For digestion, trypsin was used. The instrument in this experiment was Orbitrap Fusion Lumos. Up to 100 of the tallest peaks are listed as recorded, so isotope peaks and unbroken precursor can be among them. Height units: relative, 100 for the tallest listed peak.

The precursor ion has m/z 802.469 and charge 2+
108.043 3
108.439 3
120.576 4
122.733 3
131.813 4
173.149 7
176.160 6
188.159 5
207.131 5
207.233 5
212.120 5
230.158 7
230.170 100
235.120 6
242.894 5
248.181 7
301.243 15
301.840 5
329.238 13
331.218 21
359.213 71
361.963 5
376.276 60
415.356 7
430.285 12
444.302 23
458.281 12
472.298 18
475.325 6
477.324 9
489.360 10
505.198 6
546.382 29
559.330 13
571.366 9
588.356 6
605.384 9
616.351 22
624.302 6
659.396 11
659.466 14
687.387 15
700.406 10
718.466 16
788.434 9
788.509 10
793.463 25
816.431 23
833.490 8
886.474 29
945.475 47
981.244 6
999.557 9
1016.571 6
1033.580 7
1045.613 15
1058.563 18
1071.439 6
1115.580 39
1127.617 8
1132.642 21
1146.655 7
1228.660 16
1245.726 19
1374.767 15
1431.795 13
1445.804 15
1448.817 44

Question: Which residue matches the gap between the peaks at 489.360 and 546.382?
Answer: The distance between the peaks is 57.022, which fits the residue mass of glycine (G), 57.021.

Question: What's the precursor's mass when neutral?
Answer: The calculation (m/z − 1.00728) × 2 returns 1602.923 Da.

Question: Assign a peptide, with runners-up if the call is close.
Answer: (tmt)-EISGAEELGIK(tmt), 99%

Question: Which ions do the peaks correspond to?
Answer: 230.170 whole tag, 331.218 a1, 359.213 b1, 376.276 y1, 444.302 a2, 472.298 b2, 489.360 y2, 546.382 y3, 559.330 b3, 588.356 a4, 616.351 b4, 659.396 a5, 659.466 y4, 687.387 b5, 788.434 a6, 788.509 y5, 793.463 precursor-H2O²⁺, 816.431 b6, 945.475 b7, 1045.613 y8, 1058.563 b8, 1115.580 b9, 1132.642 y9, 1228.660 b10, 1245.726 y10